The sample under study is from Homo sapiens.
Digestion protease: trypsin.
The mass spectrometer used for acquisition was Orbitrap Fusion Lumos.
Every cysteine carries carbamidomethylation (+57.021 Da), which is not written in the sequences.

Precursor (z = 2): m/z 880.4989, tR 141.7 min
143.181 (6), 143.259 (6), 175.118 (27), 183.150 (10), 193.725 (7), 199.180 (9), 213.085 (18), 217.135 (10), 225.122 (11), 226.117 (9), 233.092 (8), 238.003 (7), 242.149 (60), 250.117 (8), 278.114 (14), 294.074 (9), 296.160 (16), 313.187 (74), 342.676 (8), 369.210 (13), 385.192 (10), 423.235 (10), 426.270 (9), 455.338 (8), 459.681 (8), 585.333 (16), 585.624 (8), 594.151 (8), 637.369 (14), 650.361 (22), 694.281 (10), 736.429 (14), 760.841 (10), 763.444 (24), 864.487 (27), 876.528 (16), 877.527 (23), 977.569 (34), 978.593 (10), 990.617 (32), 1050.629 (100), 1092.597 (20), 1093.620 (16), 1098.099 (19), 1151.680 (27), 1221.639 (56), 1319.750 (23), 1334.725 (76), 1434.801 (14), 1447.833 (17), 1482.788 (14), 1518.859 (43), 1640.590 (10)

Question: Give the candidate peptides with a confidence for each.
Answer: LQAILEDIQVTLFTR [secure]

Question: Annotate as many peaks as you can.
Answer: 175.12 -> y1 | 225.12 -> b2-NH3 | 242.15 -> b2 | 296.16 -> b3-NH3 | 313.19 -> b3 | 423.24 -> y3 | 426.27 -> b4 | 637.37 -> y5 | 736.43 -> y6 | 864.49 -> y7 | 977.57 -> y8 | 1092.60 -> y9 | 1221.64 -> y10 | 1319.75 -> b12-H2O | 1334.73 -> y11 | 1447.83 -> y12 | 1518.86 -> y13